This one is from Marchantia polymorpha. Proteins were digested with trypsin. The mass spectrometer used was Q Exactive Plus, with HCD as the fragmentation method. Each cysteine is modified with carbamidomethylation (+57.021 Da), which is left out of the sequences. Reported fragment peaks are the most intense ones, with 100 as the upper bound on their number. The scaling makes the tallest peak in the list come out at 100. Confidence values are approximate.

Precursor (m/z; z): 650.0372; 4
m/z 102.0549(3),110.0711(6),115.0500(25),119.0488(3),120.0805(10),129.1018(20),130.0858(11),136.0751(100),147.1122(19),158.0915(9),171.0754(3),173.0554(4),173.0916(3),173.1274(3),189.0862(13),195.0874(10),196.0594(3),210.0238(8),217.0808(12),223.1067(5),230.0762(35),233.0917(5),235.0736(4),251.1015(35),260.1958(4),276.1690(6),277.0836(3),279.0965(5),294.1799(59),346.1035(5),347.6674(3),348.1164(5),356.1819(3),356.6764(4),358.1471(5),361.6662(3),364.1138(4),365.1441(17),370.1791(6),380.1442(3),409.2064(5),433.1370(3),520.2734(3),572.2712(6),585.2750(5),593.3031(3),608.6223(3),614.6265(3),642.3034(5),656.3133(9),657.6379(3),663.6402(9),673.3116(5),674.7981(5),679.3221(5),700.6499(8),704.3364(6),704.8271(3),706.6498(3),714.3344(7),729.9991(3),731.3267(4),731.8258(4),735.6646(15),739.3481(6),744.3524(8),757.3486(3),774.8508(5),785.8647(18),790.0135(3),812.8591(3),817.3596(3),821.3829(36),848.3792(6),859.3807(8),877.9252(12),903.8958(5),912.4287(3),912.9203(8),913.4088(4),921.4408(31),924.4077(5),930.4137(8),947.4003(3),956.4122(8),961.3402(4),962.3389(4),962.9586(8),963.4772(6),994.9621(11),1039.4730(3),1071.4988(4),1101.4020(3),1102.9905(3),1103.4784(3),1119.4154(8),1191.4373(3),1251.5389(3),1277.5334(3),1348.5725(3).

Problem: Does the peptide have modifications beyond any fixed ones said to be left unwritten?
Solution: Yes (oxidation on M7).

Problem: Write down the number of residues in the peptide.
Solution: Number of residues: 23.

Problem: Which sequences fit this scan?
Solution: GGDYSEM(+15.99)SLAYRPSHADATYDFK - 0.99

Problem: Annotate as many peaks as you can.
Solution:
136.0751,Y immonium
294.1799,y2
821.3829,y14++
230.0762,b3
251.1015,internal YS
921.4408,y16++
115.0500,b2
129.1018,y1-H2O
147.1122,y1
785.8647,y13++
735.6646,y19+++
189.0862,internal SE-CO
217.0808,internal SE
877.9252,y15++
994.9621,y17++
130.0858,y1-NH3
120.0805,F immonium
663.6402,y17+++
859.3807,y7
962.9586,y17-CH4SO++
930.4137,y8
744.3524,y6
912.9203,y16-NH3++
704.3364,y12++
110.0711,H immonium
276.1690,y2-H2O
572.2712,y4
233.0917,internal YS-H2O
409.2064,y3
279.0965,internal DY
673.3116,y5
346.1035,internal SEM(+15.99)-H2O
223.1067,internal YS-CO
364.1138,internal SEM(+15.99)
235.0736,internal M(+15.99)S
173.0554,internal GD
912.4287,y16-H2O++
277.0836,internal EM(+15.99)
614.6265,y16+++
102.0549,E immonium
790.0135,y20+++
173.0916,internal AT
380.1442,internal YSE
1102.9905,y19++
706.6498,y18+++

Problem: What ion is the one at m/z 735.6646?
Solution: mz=735.6646; ion=y19+++; description=the last 19 residues (SEMSLAYRPSHADATYDFK), charge 3+

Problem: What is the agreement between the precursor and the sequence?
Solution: Error +0.8 ppm vs. calculated m/z 650.0367.